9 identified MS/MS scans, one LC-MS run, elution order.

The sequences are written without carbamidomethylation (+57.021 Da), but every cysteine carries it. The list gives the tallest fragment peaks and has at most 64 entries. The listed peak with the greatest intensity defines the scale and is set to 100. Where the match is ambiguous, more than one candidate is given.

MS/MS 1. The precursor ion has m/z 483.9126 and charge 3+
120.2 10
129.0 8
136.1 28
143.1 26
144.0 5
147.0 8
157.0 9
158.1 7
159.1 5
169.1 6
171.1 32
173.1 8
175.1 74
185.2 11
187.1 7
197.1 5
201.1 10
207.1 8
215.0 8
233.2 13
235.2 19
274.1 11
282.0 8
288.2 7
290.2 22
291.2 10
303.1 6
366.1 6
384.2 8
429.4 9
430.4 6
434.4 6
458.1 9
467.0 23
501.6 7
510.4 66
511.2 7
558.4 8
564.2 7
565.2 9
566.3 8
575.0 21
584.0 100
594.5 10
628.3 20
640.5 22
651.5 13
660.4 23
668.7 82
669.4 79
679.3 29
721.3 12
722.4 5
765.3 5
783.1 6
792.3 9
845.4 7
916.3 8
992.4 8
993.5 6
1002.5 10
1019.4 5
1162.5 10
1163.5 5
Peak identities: y1+ 175.1, y2+ 290.2, y7++ 467.0, y8+ 1019.4, y8++ 510.4, y9++ 584.0, y10++ 640.5, y11++ 668.7, b2+ 171.1, y1-H2O+ 157.0, y5-NH3+ 721.3, y9-H2O++ 575.0, a2+ 143.1, b8-H2O++ or y6-H2O++ 429.4, F immonium 120.2, Y immonium 136.1, y5-NH3+ M+1 722.4
Best candidate: LGLFSGHYREDR (prob. 99%)
Formula: C64H96N20O19; Calculated monoisotopic mass: 1448.7161 Da; Precursor mass error: -0.1 ppm; Protein's organism: Mycolicibacterium smegmatis; Measured neutral mass: 1448.716 Da; Residues the ladder does not order: G6-E10

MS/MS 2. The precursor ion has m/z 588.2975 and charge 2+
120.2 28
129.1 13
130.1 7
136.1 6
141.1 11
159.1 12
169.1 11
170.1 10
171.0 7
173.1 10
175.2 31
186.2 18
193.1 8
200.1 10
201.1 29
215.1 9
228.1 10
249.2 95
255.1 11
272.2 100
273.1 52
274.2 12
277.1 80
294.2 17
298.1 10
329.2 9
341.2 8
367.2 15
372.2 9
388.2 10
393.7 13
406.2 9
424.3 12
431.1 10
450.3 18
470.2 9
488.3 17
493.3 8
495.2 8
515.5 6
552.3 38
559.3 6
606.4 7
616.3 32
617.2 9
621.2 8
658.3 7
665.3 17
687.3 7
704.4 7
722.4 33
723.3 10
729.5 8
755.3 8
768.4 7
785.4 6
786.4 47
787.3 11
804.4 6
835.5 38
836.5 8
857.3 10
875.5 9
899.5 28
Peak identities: y2+ 294.2, y3+ 431.1, y4+ 488.3, y5+ 559.3, y6+ 616.3, y7+ 729.5, y8+ 786.4, y8++ 393.7, y9+ 899.5, y9++ 450.3, b2+ 277.1, y1-H2O+ 129.1, y4-H2O+ 470.2, y8-H2O+ 768.4, b3-H2O+ 372.2, a2+ 249.2, y6+ M+1 617.2, y8+ M+1 787.3
Best candidate: FELGLGAGHM[Oxidation]K (prob. 99%)
Formula: C52H82N14O15S; Calculated monoisotopic mass: 1174.5805 Da; Precursor mass error: -0.0 ppm; Measured neutral mass: 1174.580 Da; Residues the ladder does not order: F1-E2, M10-K11

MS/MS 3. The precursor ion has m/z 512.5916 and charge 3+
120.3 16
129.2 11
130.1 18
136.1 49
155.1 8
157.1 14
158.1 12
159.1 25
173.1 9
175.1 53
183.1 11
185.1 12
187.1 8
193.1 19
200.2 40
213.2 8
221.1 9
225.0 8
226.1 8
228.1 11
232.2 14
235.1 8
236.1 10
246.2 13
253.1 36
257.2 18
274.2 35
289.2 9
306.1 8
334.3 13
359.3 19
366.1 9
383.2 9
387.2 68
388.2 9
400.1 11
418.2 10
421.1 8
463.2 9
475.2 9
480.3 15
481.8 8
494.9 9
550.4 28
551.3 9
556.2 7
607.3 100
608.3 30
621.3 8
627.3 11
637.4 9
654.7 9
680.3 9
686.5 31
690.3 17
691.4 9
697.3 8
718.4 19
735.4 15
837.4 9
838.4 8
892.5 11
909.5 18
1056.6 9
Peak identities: y1+ 175.1, y2+ 274.2, y3+ 387.2, y4+ 550.4, y5+ 607.3, y6+ 735.4, y8+ 909.5, y9+ 1056.6, y11++ 654.7, b2+ 228.1, b4+ 480.3, b5+ 627.3, y1-H2O+ 157.1, y2-NH3+ 257.2, y6-NH3+ 718.4, b4-NH3+ 463.2, b6-NH3+ 697.3, a2+ 200.2, Y immonium 136.1, y3+ M+1 388.2, y4+ M+1 551.3, y5+ M+1 608.3
Best candidate: NLDHFSSQGYLVR (prob. 99%)
Formula: C68H102N20O21; Calculated monoisotopic mass: 1534.7528 Da; Precursor mass error: +0.1 ppm; Protein's organism: Mycolicibacterium smegmatis; Measured neutral mass: 1534.753 Da; Residues the ladder does not order: N1-L2, D3-H4

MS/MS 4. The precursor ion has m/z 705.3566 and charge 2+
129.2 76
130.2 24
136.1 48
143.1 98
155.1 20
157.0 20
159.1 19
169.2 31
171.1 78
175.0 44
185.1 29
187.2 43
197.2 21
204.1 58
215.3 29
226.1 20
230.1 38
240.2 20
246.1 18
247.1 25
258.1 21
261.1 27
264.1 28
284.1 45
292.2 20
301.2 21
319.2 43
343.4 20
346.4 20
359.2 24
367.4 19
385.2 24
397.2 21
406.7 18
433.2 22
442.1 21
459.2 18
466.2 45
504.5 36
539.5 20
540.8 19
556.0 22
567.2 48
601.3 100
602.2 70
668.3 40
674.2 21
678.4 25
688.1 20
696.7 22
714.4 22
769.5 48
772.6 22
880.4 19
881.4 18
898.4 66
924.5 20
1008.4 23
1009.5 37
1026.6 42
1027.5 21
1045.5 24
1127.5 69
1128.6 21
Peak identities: y2+ 261.1, y4+ 433.2, y5+ 504.5, y6+ 601.3, y6++ 301.2, y7+ 714.4, b2+ 292.2, y1-H2O+ 129.2, y3-NH3+ 359.2, b6-H2O+ 678.4, a2+ 264.1, Y immonium 136.1
Best candidate: QYFGTVIPAGDNK (prob. 90%)
Formula: C64H96N16O20; Calculated monoisotopic mass: 1408.6987 Da; Precursor mass error: -0.0 ppm; Protein's organism: Mycolicibacterium smegmatis; Measured neutral mass: 1408.699 Da; Residues the ladder does not order: Q1-Y2, F3-V6, G10-D11, N12-K13

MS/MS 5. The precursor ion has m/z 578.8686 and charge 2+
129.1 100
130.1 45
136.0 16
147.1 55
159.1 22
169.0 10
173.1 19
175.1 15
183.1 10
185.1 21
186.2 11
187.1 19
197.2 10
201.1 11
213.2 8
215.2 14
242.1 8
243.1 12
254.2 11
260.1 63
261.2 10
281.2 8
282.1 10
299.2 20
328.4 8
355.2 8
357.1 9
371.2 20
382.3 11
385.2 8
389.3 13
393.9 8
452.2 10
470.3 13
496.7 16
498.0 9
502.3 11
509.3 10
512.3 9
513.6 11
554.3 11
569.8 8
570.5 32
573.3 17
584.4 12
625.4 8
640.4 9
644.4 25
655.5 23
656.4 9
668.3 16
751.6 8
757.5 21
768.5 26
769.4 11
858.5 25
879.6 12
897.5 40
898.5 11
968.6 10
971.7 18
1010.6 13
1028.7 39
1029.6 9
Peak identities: y1+ 147.1, y2+ 260.1, y3+ 389.3, y4+ 502.3, y5+ 573.3, y6+ 644.4, y7+ 757.5, y8+ 858.5, y9+ 971.7, y10+ 1028.7, b2+ 186.2, b3+ 299.2, b6+ 584.4, b7+ 655.5, b7++ 328.4, b8+ 768.5, b9+ 897.5, b10+ 1010.6, y1-H2O+ 129.1, y2-H2O+ 242.1, y3-H2O+ 371.2, b2-NH3+ 169.0, b3-H2O+ 281.2, b3-NH3+ 282.1, b4-H2O+ 382.3, b8-NH3+ 751.6, b9-H2O+ 879.6, precursor-H2O++ 569.8, b7+ M+1 656.4, b8+ M+1 769.4, b9+ M+1 898.5, y10+ M+1 1029.6
Best candidate: KGLTLAALELK (prob. 99%)
Formula: C53H97N13O15; Calculated monoisotopic mass: 1155.7227 Da; Precursor mass error: -0.1 ppm; Protein's organism: Mycolicibacterium smegmatis; Measured neutral mass: 1155.723 Da; Residues the ladder does not order: none

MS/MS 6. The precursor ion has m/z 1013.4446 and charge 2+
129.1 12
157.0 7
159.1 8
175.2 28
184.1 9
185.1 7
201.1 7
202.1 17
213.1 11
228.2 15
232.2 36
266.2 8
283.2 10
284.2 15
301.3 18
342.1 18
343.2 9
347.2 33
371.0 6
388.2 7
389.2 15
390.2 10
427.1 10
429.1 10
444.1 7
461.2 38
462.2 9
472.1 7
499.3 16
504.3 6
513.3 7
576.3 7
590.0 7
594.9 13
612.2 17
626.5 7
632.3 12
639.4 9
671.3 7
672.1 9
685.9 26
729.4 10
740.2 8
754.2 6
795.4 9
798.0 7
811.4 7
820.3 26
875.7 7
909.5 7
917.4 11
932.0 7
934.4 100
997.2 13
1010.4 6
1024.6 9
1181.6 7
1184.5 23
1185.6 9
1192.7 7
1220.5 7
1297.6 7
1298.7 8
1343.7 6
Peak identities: y1+ 175.2, y3+ 389.2, y4+ 504.3, y6+ 632.3, y7+ 795.4, y8+ 909.5, y9+ 1024.6, y10+ 1184.5, y11+ 1297.6, b2+ 202.1, b3+ 301.3, b4+ 388.2, b7+ 729.4, y1-H2O+ 157.0, b2-H2O+ 184.1, b3-H2O+ 283.2, b3-NH3+ 284.2, b4-NH3+ 371.0, y10+ M+1 1185.6
Best candidate: NSVSPDEICDNYGADTLR (prob. 99%)
Formula: C82H128N24O34S; Calculated monoisotopic mass: 2024.8745 Da; Precursor mass error: +0.0 ppm; Protein's organism: Mycolicibacterium smegmatis; Measured neutral mass: 2024.875 Da; Residues the ladder does not order: N1-S2, P5-E7, G13-A14, T16-L17

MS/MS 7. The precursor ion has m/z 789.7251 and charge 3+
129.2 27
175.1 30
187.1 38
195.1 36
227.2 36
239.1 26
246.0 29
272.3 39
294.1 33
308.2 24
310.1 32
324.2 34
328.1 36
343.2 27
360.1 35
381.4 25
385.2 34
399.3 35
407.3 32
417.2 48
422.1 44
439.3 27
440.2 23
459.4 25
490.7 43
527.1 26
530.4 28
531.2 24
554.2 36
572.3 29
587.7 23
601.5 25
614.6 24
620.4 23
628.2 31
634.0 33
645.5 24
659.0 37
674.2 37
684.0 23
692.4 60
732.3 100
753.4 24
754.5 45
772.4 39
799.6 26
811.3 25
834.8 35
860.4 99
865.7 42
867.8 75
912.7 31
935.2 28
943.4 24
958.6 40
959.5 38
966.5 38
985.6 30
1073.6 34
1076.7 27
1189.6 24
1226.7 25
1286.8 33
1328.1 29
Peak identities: y1+ 175.1, y3+ 360.1, y7+ 732.3, y9+ 860.4, y10+ 959.5, y12+ 1189.6, y14++ 692.4, b2+ 239.1, b5+ 554.2, b14++ 754.5, y3-NH3+ 343.2, b12-H2O++ 645.5, y5+ or y11++ 530.4
Best candidate: THTVDLTDTPPETVAGMAAVGQR (prob. 99%)
Formula: C99H163N29O36S; Calculated monoisotopic mass: 2366.1536 Da; Precursor mass error: -0.1 ppm; Protein's organism: Mycolicibacterium smegmatis; Measured neutral mass: 2366.153 Da; Residues the ladder does not order: T1-H2, T3-D5, L6-T9, E12-T13, A15-G16, M17-V20, G21-Q22

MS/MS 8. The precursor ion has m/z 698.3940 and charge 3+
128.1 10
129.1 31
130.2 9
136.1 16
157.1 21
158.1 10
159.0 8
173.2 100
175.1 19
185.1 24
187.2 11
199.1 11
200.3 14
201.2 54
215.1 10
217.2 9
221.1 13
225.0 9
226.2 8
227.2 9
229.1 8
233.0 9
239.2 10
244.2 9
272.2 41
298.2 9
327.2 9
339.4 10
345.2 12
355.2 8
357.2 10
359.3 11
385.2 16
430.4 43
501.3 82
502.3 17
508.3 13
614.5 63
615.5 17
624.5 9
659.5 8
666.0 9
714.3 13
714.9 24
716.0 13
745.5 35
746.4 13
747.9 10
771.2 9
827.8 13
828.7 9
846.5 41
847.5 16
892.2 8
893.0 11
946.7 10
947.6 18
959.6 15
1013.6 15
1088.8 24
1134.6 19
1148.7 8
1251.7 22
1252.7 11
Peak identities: y1+ 175.1, y3+ 359.3, y4+ 430.4, y5+ 501.3, y6+ 614.5, y7+ 745.5, y8+ 846.5, y9+ 959.6, y10+ 1088.8, y11+ 1251.7, y13++ 747.9, b2+ 201.2, b3+ 272.2, b4+ 385.2, b10+ 1134.6, b11++ 624.5, y1-H2O+ 157.1, b12-H2O++ 666.0, a2+ 173.2, a3+ 244.2, a4+ 357.2, Y immonium 136.1, y5+ M+1 502.3, y6+ M+1 615.5, y7+ M+1 746.4, y8+ M+1 847.5, y11+ M+1 1252.7
Best candidate: TVALLTDKYELTMLAAALR (prob. 99%)
Formula: C94H161N23O28S; Calculated monoisotopic mass: 2092.1602 Da; Precursor mass error: -0.0 ppm; Protein's organism: Mycolicibacterium smegmatis; Measured neutral mass: 2092.160 Da; Residues the ladder does not order: T1-V2, L5-T6, D7-K8, A17-L18

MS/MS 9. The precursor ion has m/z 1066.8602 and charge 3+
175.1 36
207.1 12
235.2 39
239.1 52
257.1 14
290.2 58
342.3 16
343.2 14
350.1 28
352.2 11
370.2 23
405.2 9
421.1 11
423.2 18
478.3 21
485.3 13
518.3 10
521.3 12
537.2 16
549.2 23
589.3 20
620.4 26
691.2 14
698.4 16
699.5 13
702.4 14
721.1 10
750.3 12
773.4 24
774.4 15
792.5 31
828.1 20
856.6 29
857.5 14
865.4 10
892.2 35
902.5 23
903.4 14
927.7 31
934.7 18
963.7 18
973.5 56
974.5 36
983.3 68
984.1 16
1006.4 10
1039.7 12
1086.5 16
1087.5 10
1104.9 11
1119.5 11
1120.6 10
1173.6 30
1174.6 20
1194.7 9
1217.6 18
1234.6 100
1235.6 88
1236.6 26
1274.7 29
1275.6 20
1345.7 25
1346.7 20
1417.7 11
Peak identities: y1+ 175.1, y2+ 290.2, y3+ 405.2, y4+ 518.3, y5+ 589.3, y6+ 702.4, y7+ 773.4, y8+ 902.5, y9+ 973.5, y10+ 1086.5, y11+ 1173.6, y12+ 1274.7, y13+ 1345.7, y19++ 934.7, y20++ 983.3, b2+ 257.1, b3+ 370.2, b4+ 485.3, b6+ 698.4, b9+ 1006.4, b10+ 1119.5, b11+ 1234.6, b14++ 792.5, b15++ 828.1, b16++ 856.6, b17++ 892.2, b18++ 927.7, b2-H2O+ 239.1, b11-NH3+ 1217.6, a3+ 342.3, b3-H2O+ or y6++ 352.2, y7+ M+1 774.4, y8+ M+1 903.4, y9+ M+1 974.5, y10+ M+1 1087.5, y11+ M+1 1174.6, b11+ M+1 1235.6, y12+ M+1 1275.6, y13+ M+1 1346.7
Best candidate: [Acetyl]-TILDNVNHGLDPHDAGAAATSIAEAIALDDR (prob. 99%)
Formula: C135H216N40O50; Calculated monoisotopic mass: 3197.5589 Da; Precursor mass error: -0.0 ppm; Measured neutral mass: 3197.559 Da; Residues the ladder does not order: T1-I2, N5-V6, N7-G9, H13-D14

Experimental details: Organism: Mycolicibacterium smegmatis. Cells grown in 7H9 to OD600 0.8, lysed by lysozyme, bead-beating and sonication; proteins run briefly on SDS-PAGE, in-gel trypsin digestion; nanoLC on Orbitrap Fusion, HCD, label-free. Proteins were subjected to digestion with trypsin. Source instrument: Orbitrap Fusion. Low-resolution MS/MS; allow 0.5 m/z on fragment masses.